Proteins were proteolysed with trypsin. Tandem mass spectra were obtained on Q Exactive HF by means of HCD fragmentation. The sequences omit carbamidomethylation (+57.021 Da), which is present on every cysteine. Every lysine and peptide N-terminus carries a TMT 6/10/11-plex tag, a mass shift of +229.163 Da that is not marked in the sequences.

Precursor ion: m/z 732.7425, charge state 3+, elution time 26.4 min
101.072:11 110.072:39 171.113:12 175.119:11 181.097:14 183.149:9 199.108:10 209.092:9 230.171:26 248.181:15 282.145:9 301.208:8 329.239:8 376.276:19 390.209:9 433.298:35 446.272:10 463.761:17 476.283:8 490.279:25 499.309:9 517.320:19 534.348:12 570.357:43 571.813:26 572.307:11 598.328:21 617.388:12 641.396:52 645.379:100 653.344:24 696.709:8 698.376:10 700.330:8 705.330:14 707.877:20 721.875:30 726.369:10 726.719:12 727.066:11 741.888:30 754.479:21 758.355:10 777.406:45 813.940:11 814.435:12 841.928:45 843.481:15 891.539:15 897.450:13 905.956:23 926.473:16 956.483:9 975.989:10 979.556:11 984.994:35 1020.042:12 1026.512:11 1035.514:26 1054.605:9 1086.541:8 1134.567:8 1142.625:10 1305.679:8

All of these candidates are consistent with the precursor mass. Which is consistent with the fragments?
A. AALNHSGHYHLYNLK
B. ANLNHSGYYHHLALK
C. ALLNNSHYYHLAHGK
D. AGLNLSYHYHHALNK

C. Matching the b and y ions to the spectrum gives 2 for A, 3 for B, 17 for C and 2 for D.

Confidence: very strong
Annotation: {"immonium H": 110.072, "intact tag": 230.171, "b1+": 301.208, "y1+": 376.276, "y2+": 433.298, "y6++": 446.272, "b7++": 490.279, "y3+": 570.357, "b8++": 571.813, "y4+": 641.396, "b9++": 653.344, "b10++": 721.875, "precursor-NH3+++": 727.066, "y5+": 754.479, "b12++": 813.940, "b12++ M+1": 814.435, "y6+": 891.539, "b7+": 979.556, "y7+": 1054.605, "b8+": 1142.625, "b9+": 1305.679}